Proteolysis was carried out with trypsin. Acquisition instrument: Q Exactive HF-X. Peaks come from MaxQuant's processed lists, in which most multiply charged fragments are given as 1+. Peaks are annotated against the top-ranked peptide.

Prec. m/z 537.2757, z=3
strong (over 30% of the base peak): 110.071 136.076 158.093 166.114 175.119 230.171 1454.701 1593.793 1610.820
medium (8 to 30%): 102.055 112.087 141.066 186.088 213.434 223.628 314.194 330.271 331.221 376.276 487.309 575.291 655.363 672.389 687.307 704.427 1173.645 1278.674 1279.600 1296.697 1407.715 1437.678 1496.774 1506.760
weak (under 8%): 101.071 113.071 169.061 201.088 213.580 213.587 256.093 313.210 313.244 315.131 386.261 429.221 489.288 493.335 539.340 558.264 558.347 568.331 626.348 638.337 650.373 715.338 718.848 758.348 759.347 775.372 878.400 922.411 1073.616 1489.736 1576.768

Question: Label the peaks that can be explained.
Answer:
y(1) +R 175.119
y(2) +R 331.221
y(2)++ 166.114
y(3)++ +D 223.628
y(4) +E 575.291
y(6) +AE 775.372
b(2) +NA 186.088
b(3) +E 315.131
b(4) +K[TMT6plex] 672.389
b(9) 1279.600
y(2)-H2O 313.210
y(2)-NH3 314.194
y(3)-NH3 429.221
y(4)-NH3 558.264
y(5)-NH3 687.307
y(6)-NH3 758.348
y(8)-NH3 1278.674
y(9)-NH3 1407.715
b(2)-NH3 169.061
b(4)-NH3 655.363
a(2) 158.093
int. AEK[TMT6plex] 558.347
int. EK[TMT6plex]Y 650.373
E immonium 102.055
R-NH3 immonium 112.087
Y immonium 136.076
intact tag 230.171

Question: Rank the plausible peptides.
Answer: NAEK[TMT6plex]YAEEDRR, confident, 99%

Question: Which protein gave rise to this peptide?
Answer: Stress-70 protein, mitochondrial (HSPA9, P38646), residues 564 to 574.

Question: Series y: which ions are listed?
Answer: y1, y2, y3, y4 and y6.

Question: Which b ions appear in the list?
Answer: b2, b3, b4 and b9.